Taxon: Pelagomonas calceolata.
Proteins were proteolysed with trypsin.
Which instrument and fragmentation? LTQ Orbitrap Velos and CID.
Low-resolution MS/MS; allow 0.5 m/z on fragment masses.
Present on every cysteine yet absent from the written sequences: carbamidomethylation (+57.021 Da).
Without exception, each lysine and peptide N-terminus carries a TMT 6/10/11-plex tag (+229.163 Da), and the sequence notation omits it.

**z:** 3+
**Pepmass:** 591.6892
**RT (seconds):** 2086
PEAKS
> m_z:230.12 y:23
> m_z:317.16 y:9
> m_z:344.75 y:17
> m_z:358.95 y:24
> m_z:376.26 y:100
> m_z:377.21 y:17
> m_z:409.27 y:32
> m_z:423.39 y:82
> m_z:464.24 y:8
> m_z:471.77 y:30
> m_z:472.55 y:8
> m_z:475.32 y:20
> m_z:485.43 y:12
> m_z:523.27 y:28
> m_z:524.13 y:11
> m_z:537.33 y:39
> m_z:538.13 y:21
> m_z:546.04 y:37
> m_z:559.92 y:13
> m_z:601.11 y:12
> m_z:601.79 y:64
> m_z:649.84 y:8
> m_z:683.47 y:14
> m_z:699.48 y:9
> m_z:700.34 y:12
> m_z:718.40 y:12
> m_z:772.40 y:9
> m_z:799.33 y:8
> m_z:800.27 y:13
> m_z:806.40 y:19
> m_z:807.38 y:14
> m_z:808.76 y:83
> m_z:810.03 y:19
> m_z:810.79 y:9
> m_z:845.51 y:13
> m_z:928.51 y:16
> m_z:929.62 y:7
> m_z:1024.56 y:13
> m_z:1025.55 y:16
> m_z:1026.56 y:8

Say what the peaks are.
376.26 -> y(1) | 475.32 -> y(2) | 700.34 -> y(4) | 928.51 -> y(6) | 358.95 -> b(2)(2+) | 845.51 -> b(3) | 423.39 -> b(3)(2+) | 471.77 -> b(4)(2+) | 537.33 -> b(5)(2+) | 601.79 -> b(6)(2+) | 649.84 -> b(7)(2+) | 699.48 -> b(8)(2+) or b(2)-NH3 | 377.21 -> y(1) 13C | 929.62 -> y(6) 13C

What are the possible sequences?
KEEPMQPVK
Match probability: 99%